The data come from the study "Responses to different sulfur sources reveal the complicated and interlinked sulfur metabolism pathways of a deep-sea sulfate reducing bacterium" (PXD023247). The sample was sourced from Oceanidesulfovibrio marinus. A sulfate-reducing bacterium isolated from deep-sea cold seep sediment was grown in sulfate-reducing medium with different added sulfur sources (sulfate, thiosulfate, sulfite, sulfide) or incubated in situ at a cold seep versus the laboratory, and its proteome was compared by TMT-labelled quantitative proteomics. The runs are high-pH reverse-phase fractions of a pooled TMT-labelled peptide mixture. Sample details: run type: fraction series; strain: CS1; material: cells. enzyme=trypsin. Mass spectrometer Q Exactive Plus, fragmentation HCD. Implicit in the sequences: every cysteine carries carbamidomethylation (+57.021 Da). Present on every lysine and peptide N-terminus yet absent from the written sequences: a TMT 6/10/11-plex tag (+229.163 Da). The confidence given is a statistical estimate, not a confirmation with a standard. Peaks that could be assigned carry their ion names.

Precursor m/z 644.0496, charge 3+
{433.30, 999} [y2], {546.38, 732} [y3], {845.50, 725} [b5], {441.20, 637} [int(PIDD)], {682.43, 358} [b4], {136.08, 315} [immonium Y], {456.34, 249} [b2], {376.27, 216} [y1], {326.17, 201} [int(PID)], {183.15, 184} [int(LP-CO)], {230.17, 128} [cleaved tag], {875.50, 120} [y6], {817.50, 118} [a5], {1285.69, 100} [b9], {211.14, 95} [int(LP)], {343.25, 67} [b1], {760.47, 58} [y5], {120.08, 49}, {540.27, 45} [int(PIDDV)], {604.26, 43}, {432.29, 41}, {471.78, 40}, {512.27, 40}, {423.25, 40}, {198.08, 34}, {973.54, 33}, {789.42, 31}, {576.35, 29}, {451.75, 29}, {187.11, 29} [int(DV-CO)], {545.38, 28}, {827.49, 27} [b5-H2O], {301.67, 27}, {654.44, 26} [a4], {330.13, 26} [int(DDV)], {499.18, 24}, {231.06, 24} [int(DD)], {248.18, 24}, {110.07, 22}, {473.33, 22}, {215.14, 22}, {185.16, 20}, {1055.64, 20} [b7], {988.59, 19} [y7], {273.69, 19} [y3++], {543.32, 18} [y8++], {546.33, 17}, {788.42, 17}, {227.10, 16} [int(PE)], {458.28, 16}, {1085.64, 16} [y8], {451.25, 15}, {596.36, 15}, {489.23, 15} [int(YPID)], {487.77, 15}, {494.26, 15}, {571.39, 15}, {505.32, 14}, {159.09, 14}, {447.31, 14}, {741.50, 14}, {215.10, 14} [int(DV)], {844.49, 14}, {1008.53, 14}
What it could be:
1. ILPEYPIDDVLGK (prob. 99%)
Calculated mass: 1929.1229 Da; Explained intensity: 87%; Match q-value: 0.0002